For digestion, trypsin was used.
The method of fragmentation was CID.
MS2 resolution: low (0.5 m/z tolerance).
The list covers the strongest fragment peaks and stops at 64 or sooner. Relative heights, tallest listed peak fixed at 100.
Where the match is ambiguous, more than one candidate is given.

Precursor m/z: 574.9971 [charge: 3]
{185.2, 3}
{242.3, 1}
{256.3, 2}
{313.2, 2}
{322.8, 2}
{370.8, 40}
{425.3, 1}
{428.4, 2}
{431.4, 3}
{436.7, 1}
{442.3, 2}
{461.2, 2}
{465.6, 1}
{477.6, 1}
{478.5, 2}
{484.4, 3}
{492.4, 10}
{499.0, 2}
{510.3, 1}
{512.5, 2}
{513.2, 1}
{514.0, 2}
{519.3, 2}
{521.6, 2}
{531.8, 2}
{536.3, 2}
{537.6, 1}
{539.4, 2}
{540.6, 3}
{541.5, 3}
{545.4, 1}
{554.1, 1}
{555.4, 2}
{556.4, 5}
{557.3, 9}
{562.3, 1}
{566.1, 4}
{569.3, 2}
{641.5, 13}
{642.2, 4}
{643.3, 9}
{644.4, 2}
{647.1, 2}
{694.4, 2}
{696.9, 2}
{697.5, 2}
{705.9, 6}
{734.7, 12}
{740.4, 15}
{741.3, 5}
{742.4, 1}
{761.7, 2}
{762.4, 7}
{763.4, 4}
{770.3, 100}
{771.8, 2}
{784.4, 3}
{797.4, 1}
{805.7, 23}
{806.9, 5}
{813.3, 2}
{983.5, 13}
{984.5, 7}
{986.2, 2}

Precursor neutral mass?
A neutral mass of 1721.969 Da follows from (m/z − 1.00728) × 3.

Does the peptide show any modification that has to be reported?
No, there is none to report.

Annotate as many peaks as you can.
185.2 b2; 431.4 y7^2+; 536.3 y9^2+; 539.4 b6; 641.5 y11^2+; 705.9 y12^2+; 734.7 y13^2+; 770.3 y14^2+; 805.7 y15^2+

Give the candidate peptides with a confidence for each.
IAAGEPLPLKQSEITR, probability 99%